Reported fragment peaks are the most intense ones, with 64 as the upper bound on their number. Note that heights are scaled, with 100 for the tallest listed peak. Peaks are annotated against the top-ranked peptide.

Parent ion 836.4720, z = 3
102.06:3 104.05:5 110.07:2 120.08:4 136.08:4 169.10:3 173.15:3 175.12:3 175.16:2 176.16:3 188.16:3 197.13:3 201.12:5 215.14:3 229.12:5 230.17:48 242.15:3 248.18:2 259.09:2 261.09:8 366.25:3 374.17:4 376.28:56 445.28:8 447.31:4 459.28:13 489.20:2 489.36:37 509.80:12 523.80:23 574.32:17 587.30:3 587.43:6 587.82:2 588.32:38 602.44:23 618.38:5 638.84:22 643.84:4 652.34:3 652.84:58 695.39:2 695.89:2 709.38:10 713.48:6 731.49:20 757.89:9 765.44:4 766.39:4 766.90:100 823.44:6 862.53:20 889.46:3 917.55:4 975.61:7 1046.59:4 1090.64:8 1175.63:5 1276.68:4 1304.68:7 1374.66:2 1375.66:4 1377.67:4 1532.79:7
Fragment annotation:
- y1+ +K[TMT6plex], 376.28
- y2+ +L, 489.36
- y3+ +L, 602.44
- y5+ +ME, 862.53
- y6+ +I, 975.61
- y7+ +D, 1090.64
- b1+ +[TMT6plex]-K[TMT6plex], 587.43
- b3+ +GS, 731.49
- b3++, 366.25
- b5+ +GE, 917.55
- b5++, 459.28
- b6+ +E, 1046.59
- b6++, 523.80
- b7+ +E, 1175.63
- b7++, 588.32
- b8+ +E, 1304.68
- b8++, 652.84
- b9++ +I, 709.38
- b10+ +D, 1532.79
- b10++, 766.90
- b11++ +I, 823.44
- b3-H2O+, 713.48
- b8-H2O++, 643.84
- b10-H2O++, 757.89
- a8+, 1276.68
- int ID-CO, 201.12
- int ID, 229.12
- int EE, 259.09
- int ME, 261.09
- int IME, 374.17
- int DIME, 489.20
- immonium E, 102.06
- immonium M, 104.05
- cleaved tag, 230.17
ID: [TMT6plex]-K[TMT6plex]GSGEEEEIDIMELLK[TMT6plex]
Certainty: 0.99
Theoretical neutral mass: 2506.3809 Da | Precursor mass error: +5.3 ppm | Share of listed intensity explained: 80% | Bond coverage: 12 of 15 | Protein: Titin (Ttn, A2ASS6) | Position in protein: 9457-9472 | Order not shown by the fragments: G2-S3, G4-E5, M12-E13

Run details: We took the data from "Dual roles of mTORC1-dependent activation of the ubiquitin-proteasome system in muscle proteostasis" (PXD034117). Sample from Mus musculus. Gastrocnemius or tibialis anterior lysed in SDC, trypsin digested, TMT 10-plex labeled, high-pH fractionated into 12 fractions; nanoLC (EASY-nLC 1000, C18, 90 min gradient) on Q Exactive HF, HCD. The sample: material: skeletal muscle. The protease used was trypsin. Spectra were acquired on Q Exactive HF.